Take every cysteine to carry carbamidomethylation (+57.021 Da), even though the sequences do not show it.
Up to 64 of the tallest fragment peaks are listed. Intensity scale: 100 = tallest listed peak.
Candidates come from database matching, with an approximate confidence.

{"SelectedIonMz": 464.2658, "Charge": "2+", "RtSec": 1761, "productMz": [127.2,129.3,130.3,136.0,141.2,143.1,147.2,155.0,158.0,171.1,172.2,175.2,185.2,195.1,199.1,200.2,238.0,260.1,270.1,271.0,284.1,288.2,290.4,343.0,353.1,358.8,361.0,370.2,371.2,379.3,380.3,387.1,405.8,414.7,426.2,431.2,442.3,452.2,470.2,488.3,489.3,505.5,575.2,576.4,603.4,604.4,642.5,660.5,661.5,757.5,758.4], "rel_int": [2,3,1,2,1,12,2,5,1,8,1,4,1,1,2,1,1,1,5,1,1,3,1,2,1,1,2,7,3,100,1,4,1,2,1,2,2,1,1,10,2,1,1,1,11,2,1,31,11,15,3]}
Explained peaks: y1 +R (175.2) | y2 +I (288.2) | y4 +TV (488.3) | y5 +D (603.4) | y6 +G (660.5) | y7 +P (757.5) | y7^2+ (379.3) | y8^2+ +A (414.7) | b2 +VA (171.1) | a2 (143.1) | y4 isotope (489.3) | y5 isotope (604.4) | y6 isotope (661.5) | y7 isotope (758.4)
Best match: VAPGDTVIR (confidence 0.99)
Modified residues: none
Order not fixed by the main ion series: T6-V7

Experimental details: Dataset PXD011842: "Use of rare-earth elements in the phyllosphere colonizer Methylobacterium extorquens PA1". Biological source: Methylorubrum extorquens PA1. Recorded for this sample: strain: PA1; material: bacterial cells. The proteins underwent trypsin digestion. The measurements used Orbitrap Fusion as the mass spectrometer and HCD for fragmentation. Fragment masses are of low resolution, good to about 0.5 m/z.